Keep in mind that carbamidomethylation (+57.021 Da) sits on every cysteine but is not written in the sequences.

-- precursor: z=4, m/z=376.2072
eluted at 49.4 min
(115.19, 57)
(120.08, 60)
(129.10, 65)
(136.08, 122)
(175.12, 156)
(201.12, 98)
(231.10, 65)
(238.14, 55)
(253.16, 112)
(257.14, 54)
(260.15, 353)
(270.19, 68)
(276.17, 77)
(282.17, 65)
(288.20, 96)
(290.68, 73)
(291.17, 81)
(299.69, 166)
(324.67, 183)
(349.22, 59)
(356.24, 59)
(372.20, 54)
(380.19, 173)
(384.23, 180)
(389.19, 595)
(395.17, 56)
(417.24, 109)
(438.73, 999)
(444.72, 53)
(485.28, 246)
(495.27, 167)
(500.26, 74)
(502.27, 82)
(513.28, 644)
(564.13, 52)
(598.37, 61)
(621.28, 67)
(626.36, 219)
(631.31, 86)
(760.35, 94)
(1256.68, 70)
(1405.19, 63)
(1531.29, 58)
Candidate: LRNELVEESRTR, 0.99
Formula: C61H108N22O22
Precursor mass error: -0.8 ppm
Intensity explained: 73%
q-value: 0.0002
Fragment annotation:
y1	175.12
y2	276.17
y4(2+)	260.15
y5(2+)	324.67
y6(2+)	389.19
y7(2+)	438.73
y8(2+)	495.27
b2	270.19
b3	384.23
b4	513.28
b4(2+)	257.14
b5	626.36
y4-NH3	502.27
y5-NH3	631.31
y6-NH3	760.35
y6-H2O(2+)	380.19
b2-NH3	253.16
a3	356.24
a4	485.28
a5	598.37

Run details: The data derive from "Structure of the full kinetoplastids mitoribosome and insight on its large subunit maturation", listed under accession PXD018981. The study covers Leishmania tarentolae and Trypanosoma cruzi cruzi. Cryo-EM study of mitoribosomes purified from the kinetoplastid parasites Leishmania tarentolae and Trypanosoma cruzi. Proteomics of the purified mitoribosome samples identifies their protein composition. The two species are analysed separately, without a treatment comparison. Protein cleavage by trypsin. Run on Q Exactive.